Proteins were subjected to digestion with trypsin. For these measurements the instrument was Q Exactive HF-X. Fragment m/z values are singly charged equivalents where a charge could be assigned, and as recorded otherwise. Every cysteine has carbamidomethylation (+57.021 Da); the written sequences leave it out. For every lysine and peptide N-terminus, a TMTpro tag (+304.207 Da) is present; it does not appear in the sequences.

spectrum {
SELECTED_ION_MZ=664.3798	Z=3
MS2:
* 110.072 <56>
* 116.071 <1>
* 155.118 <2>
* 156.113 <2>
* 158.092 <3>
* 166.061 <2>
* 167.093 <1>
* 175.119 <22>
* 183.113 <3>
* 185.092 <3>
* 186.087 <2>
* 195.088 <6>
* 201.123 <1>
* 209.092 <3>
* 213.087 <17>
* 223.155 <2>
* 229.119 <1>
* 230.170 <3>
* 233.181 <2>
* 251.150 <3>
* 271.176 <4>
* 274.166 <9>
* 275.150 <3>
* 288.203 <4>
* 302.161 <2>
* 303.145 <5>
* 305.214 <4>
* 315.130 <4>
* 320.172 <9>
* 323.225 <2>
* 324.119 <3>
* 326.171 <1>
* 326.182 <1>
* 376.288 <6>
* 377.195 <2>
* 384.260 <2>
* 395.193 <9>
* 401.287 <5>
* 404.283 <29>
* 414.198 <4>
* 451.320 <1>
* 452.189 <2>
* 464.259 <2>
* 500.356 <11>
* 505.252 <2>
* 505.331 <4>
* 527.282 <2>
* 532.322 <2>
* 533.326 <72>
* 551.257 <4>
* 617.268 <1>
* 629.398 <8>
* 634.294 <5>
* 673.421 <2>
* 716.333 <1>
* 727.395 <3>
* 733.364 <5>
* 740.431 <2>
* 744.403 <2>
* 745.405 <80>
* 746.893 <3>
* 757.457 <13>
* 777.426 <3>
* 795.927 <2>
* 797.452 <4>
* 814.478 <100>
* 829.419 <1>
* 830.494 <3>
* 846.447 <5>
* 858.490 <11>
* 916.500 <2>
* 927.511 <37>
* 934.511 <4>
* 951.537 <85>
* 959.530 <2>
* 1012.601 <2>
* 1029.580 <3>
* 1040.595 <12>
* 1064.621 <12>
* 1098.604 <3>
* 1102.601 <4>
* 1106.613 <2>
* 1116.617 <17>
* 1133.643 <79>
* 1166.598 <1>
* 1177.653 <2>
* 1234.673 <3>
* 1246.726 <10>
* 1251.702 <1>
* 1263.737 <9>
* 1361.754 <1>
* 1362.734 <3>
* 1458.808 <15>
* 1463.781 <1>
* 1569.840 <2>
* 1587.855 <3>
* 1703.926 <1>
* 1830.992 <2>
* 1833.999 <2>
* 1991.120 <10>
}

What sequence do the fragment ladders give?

The uncharged mass of the precursor at m/z 664.3798 (3+) is 1990.118 Da.

y series read C-terminus first; origin at water plus a proton (19.018):
y1 175.119: +156.101 = R
y2 288.203: +113.084 = L/I
y3 401.287: +113.084 = L/I
y4 500.356: +99.069 = V
y5 629.398: +129.042 = E
y6 757.457: +128.059 = Q
y7 814.478: +57.021 = G
y8 951.537: +137.059 = H
y9 1064.621: +113.084 = L/I
y10 1133.643: +69.022 = S(-18.01)
y11 1246.726: +113.083 = L/I
y12 1361.754: +115.028 = D
y13 1458.808: +97.054 = P
y14 1587.855: +129.047 = E
What remains between the final y ion and the whole peptide (MH+)? 403.27 = V with the terminal +304.21

b ladder (N-terminus first), start = proton (1.007):
b1 404.283: +403.276 = V with the terminal +304.21
b2 533.326: +129.043 = E
b4 745.405: +212.079 = possibly D + P (order not shown)
b5 858.490: +113.085 = L/I
b6 927.511: +69.021 = S(-18.01)
b7 1040.595: +113.084 = L/I
b8 1177.653: +137.058 = H
b9 1234.673: +57.020 = G
b10 1362.734: +128.061 = Q
b(n) 1703.926: +341.192 = residues not identified by this step
Subtract the last b ion from the whole peptide (MH+, less water): 269.19 = possibly L/I + R (order not shown)

The spectrum is assigned to VEPDLS(-h2o)LHGQEVIIR, calculated mass 1990.117 Da. Telling L from I takes more than these masses.

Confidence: probable
Fragment matches: 175.119 -> y1, 288.203 -> y2, 401.287 -> y3, 500.356 -> y4, 629.398 -> y5, 757.457 -> y6, 814.478 -> y7, 951.537 -> y8, 1064.621 -> y9, 1133.643 -> y10, 1246.726 -> y11, 1361.754 -> y12, 1458.808 -> y13, 1587.855 -> y14, 404.283 -> b1, 533.326 -> b2, 745.405 -> b4, 858.490 -> b5, 927.511 -> b6, 1040.595 -> b7, 1177.653 -> b8, 1234.673 -> b9, 1362.734 -> b10, 795.927 -> b12(2+), 1703.926 -> b13, 158.092 -> y1-NH3, 271.176 -> y2-NH3, 384.260 -> y3-NH3, 740.431 -> y6-NH3, 797.452 -> y7-NH3, 934.511 -> y8-NH3, 1116.617 -> y10-NH3, 1569.840 -> y14-H2O, 727.395 -> b4-H2O, 376.288 -> a1, 505.331 -> a2, 830.494 -> a5, 1012.601 -> a7, 1991.120 -> prec, 155.118 -> internal-LS(-h2o)-CO, 167.093 -> internal-HG-CO, 183.113 -> internal-LS(-h2o), 185.092 -> internal-PD-CO, 186.087 -> internal-GQ, 195.088 -> internal-HG, 201.123 -> internal-DL-CO, 213.087 -> internal-PD, 223.155 -> internal-LH-CO, 229.119 -> internal-DL, 251.150 -> internal-LH, 302.161 -> internal-S(-h2o)LH-H2O, 315.130 -> internal-GQE, 320.172 -> internal-S(-h2o)LH, 326.171 -> internal-PDL, 377.195 -> internal-S(-h2o)LHG, 395.193 -> internal-PDLS(-h2o), 414.198 -> internal-GQEV, 452.189 -> internal-HGQE, 110.072 -> imm H, 305.214 -> whole tag